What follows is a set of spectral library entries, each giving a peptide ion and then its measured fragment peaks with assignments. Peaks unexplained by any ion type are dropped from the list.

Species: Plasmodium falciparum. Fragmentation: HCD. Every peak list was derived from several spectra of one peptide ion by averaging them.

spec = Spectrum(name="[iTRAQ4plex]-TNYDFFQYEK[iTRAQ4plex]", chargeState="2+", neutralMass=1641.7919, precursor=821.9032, m_z=[136.076, 145.108, 218.162, 246.157, 250.119, 263.103, 267.150, 276.135, 278.114, 279.098, 291.215, 295.144, 332.206, 360.201, 393.141, 402.248, 410.172, 420.259, 423.204, 426.167, 495.270, 523.265, 583.323, 620.280, 638.292, 693.372, 694.356, 711.382, 757.359, 785.361, 858.451, 904.434, 932.430, 1005.518, 1060.486, 1120.547], height=[211, 387, 275, 189, 31, 37, 31, 82, 59, 34, 999, 28, 40, 183, 48, 168, 29, 324, 37, 32, 205, 128, 397, 33, 591, 72, 161, 120, 55, 197, 127, 34, 62, 123, 34, 47], label=["immonium Y", "whole tag", "a1", "b1", "internal-NY-CO", "internal-DF", "internal-FF-CO", "internal-FQ", "internal-NY", "internal-YD", "y1", "internal-FF", "a2", "b2", "internal-NYD", "y2-H2O", "internal-DFF", "y2", "internal-FFQ", "internal-YDF", "a3", "b3", "y3", "b4-H2O", "b4", "y4-H2O", "y4-NH3", "y4", "a5", "b5", "y5", "a6", "b6", "y6", "b7", "y7"])
Assignment confidence: firm

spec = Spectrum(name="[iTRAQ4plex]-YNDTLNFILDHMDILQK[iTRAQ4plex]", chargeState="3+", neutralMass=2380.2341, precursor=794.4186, m_z=[110.071, 136.075, 145.108, 291.214, 401.262, 402.247, 419.272, 499.162, 514.786, 532.357, 537.243, 572.299, 620.279, 638.289, 645.442, 733.370, 751.372, 760.469, 865.418, 891.507, 1012.484], height=[169, 305, 414, 999, 268, 677, 198, 157, 129, 693, 883, 120, 265, 338, 436, 182, 194, 357, 713, 173, 239], label=["immonium H", "immonium Y", "whole tag", "y1", "y2-H2O", "y2-NH3", "y2", "internal-DHMD", "y7^2", "y3", "b3", "y8^2", "b4-H2O", "b4", "y4", "b5-H2O", "b5", "y5", "b6", "y6", "b7"])
Assignment confidence: firm

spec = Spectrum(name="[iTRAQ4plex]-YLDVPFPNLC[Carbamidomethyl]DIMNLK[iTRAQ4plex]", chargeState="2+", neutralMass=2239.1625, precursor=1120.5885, m_z=[136.076, 145.108, 197.129, 200.139, 212.103, 217.134, 228.135, 229.119, 245.129, 280.178, 291.216, 308.174, 325.188, 404.299, 421.257, 485.220, 518.343, 536.284, 600.245, 607.358, 635.354, 649.384, 681.357, 732.406, 762.466, 877.498, 879.478, 1037.530, 1150.610, 1361.704, 1605.830], height=[38, 87, 16, 13, 50, 26, 25, 19, 18, 30, 116, 113, 32, 81, 55, 16, 66, 999, 55, 63, 317, 86, 25, 43, 59, 32, 27, 39, 19, 92, 49], label=["immonium Y", "whole tag", "internal-VP", "internal-NL-CO", "internal-PN", "internal-PF-CO", "internal-NL", "internal-LD", "internal-PF", "a1", "y1", "b1", "internal-PNL", "y2", "b2", "internal-PNLC[Carbamidomethyl]", "y3", "b3", "internal-PNLC[Carbamidomethyl]D", "a4", "b4", "y4", "y10^2", "b5", "y5", "y6", "b6", "y7", "y8", "y10", "y12"])
Assignment confidence: firm

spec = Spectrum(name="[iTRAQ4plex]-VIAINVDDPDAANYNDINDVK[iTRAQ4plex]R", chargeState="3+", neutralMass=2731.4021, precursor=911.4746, m_z=[136.076, 145.108, 185.092, 213.087, 216.182, 228.134, 244.177, 284.123, 357.262, 388.231, 428.299, 444.773, 447.317, 469.204, 513.388, 541.383, 546.385, 559.308, 640.845, 655.425, 661.412, 697.862, 733.379, 754.494, 768.897, 775.454, 865.932, 866.424, 869.523, 874.937, 888.541, 905.803, 984.547, 1003.566, 1117.607], height=[189, 270, 105, 314, 76, 48, 202, 94, 404, 75, 999, 233, 120, 52, 102, 455, 484, 97, 114, 561, 88, 90, 85, 203, 180, 179, 61, 115, 90, 473, 207, 125, 206, 69, 51], label=["immonium Y", "whole tag", "internal-DP-CO", "internal-DP", "a1", "internal-IN", "b1", "internal-PDA", "b2", "y5^2", "b3", "y6^2", "y2", "internal-PDAAN", "a4", "b4", "y3", "y8^2", "y9^2", "b5", "y4", "y10^2", "y11^2", "b6", "y12^2", "y5", "y14-H2O^2", "y14-NH3^2", "b7", "y14^2", "y6", "parent-NH3^3", "b8", "y7", "y8"])
Assignment confidence: firm